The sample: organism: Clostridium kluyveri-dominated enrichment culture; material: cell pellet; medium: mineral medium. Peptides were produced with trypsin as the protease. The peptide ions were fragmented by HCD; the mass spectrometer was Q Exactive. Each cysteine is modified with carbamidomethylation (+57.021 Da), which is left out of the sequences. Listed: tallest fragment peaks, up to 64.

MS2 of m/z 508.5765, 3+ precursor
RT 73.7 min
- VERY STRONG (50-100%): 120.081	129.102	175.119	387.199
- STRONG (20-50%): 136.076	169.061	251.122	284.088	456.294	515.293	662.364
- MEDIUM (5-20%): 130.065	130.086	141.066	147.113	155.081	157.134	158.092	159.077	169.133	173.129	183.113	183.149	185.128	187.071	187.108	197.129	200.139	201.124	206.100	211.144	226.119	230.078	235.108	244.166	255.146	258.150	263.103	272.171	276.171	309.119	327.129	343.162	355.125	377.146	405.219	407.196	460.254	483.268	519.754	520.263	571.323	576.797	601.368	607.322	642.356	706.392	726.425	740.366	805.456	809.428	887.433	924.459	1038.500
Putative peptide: EGDAINDFFKPDR (99%)
Molecular formula: C67H98N18O23
Calculated monoisotopic mass: 1522.7052 Da
Precursor mass error: +1.6 ppm
Bonds covered: 8 of 12
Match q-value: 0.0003
Precursor neutral mass: 1522.708 Da
Residues whose order the peaks leave open: E1-G2, D3-I5, P11-D12
Fragment ions: 175.119 is y1+ +R, 387.199 is y3+ +PD, 515.293 is y4+ +K, 258.150 is y4++, 662.364 is y5+ +F, 809.428 is y6+ +F, 405.219 is y6++, 924.459 is y7+ +D, 1038.500 is y8+ +N, 519.754 is y8++, 187.071 is b2+ +EG, 158.092 is y1-NH3+, 169.061 is b2-H2O+, 284.088 is b3-H2O+, 355.125 is b4-H2O+, 159.077 is a2+, 157.134 is internal-AI-CO, 185.128 is internal-AI, 230.078 is internal-ND, 235.108 is internal-DF-CO, 263.103 is internal-DF, 276.171 is internal-FK, 343.162 is internal-IND, 377.146 is internal-NDF, 120.081 is imm F